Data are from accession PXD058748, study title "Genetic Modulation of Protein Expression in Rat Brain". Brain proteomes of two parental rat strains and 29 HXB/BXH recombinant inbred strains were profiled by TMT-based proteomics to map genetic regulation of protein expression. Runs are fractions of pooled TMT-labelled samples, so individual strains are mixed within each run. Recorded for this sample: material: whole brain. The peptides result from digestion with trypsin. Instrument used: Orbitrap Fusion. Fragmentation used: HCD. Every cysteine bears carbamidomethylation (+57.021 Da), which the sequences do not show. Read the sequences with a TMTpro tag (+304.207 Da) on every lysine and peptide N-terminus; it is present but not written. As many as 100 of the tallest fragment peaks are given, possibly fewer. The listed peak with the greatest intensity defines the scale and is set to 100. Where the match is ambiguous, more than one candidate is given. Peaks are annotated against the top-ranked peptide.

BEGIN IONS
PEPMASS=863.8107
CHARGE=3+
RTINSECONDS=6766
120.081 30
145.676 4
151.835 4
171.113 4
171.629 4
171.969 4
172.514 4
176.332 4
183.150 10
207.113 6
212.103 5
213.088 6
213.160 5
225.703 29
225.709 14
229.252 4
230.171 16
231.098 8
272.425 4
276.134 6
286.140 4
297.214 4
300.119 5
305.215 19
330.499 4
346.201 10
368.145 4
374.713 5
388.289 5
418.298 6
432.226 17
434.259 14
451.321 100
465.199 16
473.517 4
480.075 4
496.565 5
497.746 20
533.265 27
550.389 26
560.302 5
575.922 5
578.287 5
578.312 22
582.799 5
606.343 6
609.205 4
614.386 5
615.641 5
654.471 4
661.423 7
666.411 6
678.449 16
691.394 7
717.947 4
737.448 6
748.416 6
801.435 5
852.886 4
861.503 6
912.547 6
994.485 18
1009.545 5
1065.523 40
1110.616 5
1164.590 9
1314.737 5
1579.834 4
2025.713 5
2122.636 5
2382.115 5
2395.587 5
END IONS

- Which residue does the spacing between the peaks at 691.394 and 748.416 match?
  It works out to 57.022, which fits glycine (G) (residue mass 57.021).

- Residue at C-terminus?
  K = lysine.

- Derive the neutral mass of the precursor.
  2588.410 Da, from (m/z − 1.00728) × 3.

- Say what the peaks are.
  451.321 y1 +K
550.389 y2 +V
678.449 y3 +Q
912.547 y5 +SF
434.259 b1 +E
578.312 b3 +GS
691.394 b4 +I
748.416 b5 +G
994.485 b7 +DM
1065.523 b8 +A
1164.590 b9 +V
661.423 y3-17
560.302 b3-18
171.113 internal-IG
213.088 internal-TE-18
213.160 internal-VL
231.098 internal-TE
276.134 internal-FQ
286.140 internal-IGD
465.199 internal-TESF
120.081 imm. F
305.215 intact tag

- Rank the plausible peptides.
  - EGSIGDMAVLGITESFQVK - near certain